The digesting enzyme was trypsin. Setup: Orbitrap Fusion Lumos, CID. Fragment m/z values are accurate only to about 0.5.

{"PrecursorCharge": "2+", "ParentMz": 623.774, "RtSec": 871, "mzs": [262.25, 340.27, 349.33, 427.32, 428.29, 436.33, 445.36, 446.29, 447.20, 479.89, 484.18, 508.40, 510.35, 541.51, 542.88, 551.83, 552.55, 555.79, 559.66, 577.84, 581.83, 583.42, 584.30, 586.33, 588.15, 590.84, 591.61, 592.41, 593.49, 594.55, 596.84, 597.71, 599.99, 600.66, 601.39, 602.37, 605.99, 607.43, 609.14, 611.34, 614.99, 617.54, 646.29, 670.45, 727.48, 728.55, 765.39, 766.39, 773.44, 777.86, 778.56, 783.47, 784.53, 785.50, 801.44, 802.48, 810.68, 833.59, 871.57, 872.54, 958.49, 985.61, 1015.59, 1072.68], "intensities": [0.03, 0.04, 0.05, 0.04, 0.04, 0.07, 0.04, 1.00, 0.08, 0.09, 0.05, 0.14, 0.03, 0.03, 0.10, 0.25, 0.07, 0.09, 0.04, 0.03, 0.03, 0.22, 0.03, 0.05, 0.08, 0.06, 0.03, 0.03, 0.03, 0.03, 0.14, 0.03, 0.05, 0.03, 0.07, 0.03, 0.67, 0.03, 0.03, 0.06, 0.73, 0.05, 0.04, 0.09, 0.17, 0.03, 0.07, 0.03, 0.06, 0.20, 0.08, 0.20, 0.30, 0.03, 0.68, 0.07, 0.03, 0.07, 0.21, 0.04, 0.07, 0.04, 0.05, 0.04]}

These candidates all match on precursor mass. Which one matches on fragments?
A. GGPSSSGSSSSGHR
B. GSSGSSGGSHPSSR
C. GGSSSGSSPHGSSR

B, GSSGSSGGSHPSSR.

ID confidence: 0.99
Annotation: {"262.25": "y2", "349.33": "y3", "436.33": "y9(2+)", "445.36": "b6-18", "446.29": "y4", "447.20": "y4 iso1", "479.89": "y10(2+)", "508.40": "y11(2+)", "542.88": "y12-18(2+)", "551.83": "y12(2+)", "583.42": "y5", "584.30": "y5 iso1", "614.99": "precursor-18(2+)", "646.29": "b9-18", "670.45": "y6", "727.48": "y7", "728.55": "y7 iso1", "773.44": "a10", "783.47": "b10-18", "784.53": "y8", "785.50": "y8 iso1", "801.44": "b10", "802.48": "b10 iso1", "871.57": "y9", "872.54": "y9 iso1", "958.49": "y10", "985.61": "b12", "1015.59": "y11", "1072.68": "b13"}